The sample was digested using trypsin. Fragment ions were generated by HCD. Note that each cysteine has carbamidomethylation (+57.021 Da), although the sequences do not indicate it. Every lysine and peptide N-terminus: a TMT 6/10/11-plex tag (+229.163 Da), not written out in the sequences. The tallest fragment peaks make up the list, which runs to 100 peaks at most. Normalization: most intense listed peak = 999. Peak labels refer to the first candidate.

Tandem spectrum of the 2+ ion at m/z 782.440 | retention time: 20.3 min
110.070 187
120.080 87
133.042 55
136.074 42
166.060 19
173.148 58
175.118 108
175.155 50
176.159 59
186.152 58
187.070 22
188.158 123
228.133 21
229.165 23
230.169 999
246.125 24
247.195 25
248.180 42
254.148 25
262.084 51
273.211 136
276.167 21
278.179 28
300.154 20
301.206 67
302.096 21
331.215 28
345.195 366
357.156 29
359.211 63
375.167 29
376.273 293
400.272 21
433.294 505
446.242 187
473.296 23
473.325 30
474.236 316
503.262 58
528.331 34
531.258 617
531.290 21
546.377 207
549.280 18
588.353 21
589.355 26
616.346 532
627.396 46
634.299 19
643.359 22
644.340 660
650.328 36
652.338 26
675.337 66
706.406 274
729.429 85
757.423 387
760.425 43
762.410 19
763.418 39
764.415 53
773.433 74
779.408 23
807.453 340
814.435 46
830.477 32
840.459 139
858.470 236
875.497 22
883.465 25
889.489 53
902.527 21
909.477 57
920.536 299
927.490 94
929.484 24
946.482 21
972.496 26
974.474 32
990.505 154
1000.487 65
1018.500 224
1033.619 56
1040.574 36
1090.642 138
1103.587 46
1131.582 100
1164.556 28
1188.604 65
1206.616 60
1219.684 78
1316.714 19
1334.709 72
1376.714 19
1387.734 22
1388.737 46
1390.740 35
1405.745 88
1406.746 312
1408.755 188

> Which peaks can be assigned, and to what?
- 133.042: immonium C(cam)
- 187.070: int(EG)
- 230.169: tag ion
- 262.084: int(TC)
- 300.154: int(EGI)
- 345.195: b1
- 357.156: int(LTC-H2O)
- 375.167: int(LTC)
- 376.273: y1
- 433.294: y2
- 446.242: a2
- 474.236: b2
- 503.262: a3
- 531.258: b3
- 546.377: y3
- 616.346: a4
- 644.340: b4
- 706.406: y4
- 729.429: a5
- 757.423: b5
- 773.433: precursor-H2O(2+)
- 807.453: y5
- 830.477: a6
- 840.459: b6-H2O
- 858.470: b6
- 902.527: y6-H2O
- 920.536: y6
- 990.505: a7
- 1000.487: b7-H2O
- 1018.500: b7
- 1033.619: y7
- 1090.642: y8
- 1103.587: a8
- 1131.582: b8
- 1188.604: b9
- 1219.684: y9

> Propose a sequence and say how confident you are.
DEGILTCIGK (confident)